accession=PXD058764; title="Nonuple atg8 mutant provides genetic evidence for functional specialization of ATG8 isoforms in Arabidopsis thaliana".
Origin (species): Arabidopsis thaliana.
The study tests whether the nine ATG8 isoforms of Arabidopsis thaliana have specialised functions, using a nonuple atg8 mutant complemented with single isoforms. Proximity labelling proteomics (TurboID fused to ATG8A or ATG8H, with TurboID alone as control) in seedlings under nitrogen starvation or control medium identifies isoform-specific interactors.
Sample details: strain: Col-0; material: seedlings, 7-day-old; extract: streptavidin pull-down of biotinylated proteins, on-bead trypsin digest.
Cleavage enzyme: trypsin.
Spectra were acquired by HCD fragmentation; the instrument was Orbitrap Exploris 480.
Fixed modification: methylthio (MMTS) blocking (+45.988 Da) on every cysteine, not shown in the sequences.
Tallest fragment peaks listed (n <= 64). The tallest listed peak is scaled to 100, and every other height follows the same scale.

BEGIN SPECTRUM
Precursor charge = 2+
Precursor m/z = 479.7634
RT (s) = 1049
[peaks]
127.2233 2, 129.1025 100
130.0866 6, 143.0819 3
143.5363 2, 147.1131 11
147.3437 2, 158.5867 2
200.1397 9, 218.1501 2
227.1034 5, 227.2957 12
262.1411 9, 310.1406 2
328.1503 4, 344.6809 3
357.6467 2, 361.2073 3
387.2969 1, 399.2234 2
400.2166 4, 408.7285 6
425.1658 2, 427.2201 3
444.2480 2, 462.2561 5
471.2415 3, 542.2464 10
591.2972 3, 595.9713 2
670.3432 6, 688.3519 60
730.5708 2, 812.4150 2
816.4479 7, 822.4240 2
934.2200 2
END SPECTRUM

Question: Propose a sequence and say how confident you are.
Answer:
- AAKPETVDK (confident)

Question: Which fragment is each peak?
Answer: 147.11 = y(1); 262.14 = y(2); 361.21 = y(3); 462.26 = y(4); 591.30 = y(5); 688.35 = y(6); 344.68 = y(6) 2+; 816.45 = y(7); 408.73 = y(7) 2+; 444.25 = y(8) 2+; 143.08 = b(2); 812.42 = b(8); 129.10 = y(1)-H2O; 130.09 = y(1)-NH3; 670.34 = y(6)-H2O; 400.22 = y(7)-NH3 2+; 200.14 = AK internal; 227.10 = PE internal; 310.14 = PET-H2O internal; 328.15 = PET internal; 427.22 = PETV internal; 542.25 = PETVD internal

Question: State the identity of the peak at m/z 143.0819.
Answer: m/z: 143.0819 | Ion: b(2) | Description: the first 2 residues (AA), charge 1+

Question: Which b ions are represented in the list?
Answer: b2 and b8.

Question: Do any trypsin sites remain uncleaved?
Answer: Zero missed sites.

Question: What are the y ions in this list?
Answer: y1, y2, y3, y4, y5, y6, y7 and y8.